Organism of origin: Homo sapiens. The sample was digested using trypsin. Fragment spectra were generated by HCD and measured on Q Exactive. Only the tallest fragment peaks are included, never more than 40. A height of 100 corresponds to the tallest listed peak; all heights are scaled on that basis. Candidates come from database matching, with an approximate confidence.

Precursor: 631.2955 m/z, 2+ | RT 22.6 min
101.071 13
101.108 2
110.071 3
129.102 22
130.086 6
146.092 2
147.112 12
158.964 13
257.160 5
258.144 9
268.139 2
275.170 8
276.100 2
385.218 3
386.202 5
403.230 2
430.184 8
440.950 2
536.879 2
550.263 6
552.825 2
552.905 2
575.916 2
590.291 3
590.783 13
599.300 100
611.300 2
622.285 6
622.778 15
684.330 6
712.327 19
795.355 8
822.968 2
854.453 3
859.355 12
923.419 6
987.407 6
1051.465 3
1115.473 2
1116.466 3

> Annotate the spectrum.
- y1+, 147.11
- y2+, 275.17
- y3+, 403.23
- y4+, 550.26
- b2+, 268.14
- b6+, 712.33
- b7+, 859.36
- b7++, 430.18
- b8+, 987.41
- b9+, 1115.47
- y1-H2O+, 129.10
- y1-NH3+, 130.09
- y2-H2O+, 257.16
- y2-NH3+, 258.14
- y3-H2O+, 385.22
- y3-NH3+, 386.20
- b7-CH4SO+, 795.36
- b8-CH4SO+, 923.42
- a6+, 684.33
- precursor-H2O++, 622.29
- precursor-NH3++, 622.78
- imm Q, 101.07
- imm K, 101.11

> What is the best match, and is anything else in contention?
1. [Gln->pyro-Glu]-QRDSEIM[Oxidation]QQK, 99%

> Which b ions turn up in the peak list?
b2, b6, b7, b8 and b9.

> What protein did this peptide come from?
Small EDRK-rich factor 2 (SERF2, P84101), residues 38 to 47.